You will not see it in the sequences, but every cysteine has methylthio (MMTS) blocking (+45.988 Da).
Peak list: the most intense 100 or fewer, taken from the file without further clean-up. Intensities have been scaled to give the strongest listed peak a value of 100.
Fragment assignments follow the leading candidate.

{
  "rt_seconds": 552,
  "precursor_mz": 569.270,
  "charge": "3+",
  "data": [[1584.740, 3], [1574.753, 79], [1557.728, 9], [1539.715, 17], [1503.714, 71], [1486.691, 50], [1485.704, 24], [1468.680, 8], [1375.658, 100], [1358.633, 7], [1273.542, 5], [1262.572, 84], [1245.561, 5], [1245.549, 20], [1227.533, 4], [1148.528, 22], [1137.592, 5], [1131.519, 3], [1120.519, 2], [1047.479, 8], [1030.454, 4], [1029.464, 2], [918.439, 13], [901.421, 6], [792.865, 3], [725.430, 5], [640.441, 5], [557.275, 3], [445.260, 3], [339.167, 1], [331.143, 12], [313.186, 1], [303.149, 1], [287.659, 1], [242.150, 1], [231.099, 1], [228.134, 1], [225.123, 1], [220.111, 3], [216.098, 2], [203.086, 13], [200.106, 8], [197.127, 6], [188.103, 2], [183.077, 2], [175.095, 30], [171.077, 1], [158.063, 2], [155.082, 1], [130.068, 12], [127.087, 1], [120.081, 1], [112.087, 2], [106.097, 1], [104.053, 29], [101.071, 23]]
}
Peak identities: y3 +NRR 445.260, y4^2 +E 287.659, y7 +NTE 918.439, y8 +E 1047.479, y9 +T 1148.528, y10 +N 1262.572, y11 +I 1375.658, y12 +Q 1503.714, y13 +A 1574.753, b2 +MA 203.086, b3 +Q 331.143, y4-NH3 557.275, y8-H2O 1029.464, y8-NH3 1030.454, y10-NH3 1245.549, y11-NH3 1358.633, y12-H2O 1485.704, y12-NH3 1486.691, y13-NH3 1557.728, a3 303.149, int(NT-CO) 188.103, int(NT) 216.098, int(IN) 228.134, int(TE) 231.099, int(QI) 242.150, int(AQI) 313.186, Imm-Q 101.071, Imm-M 104.053, Imm-R-NH3 112.087
Assignment: MAQINTENTEENRR (high)
Modified residues: none
Chemical formula: C66H112N24O27S
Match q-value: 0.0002
Precursor neutral mass: 1704.788 Da

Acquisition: This sample is of Acipenser baerii origin. Digestion was done with trypsin. Run on Orbitrap Exploris 480.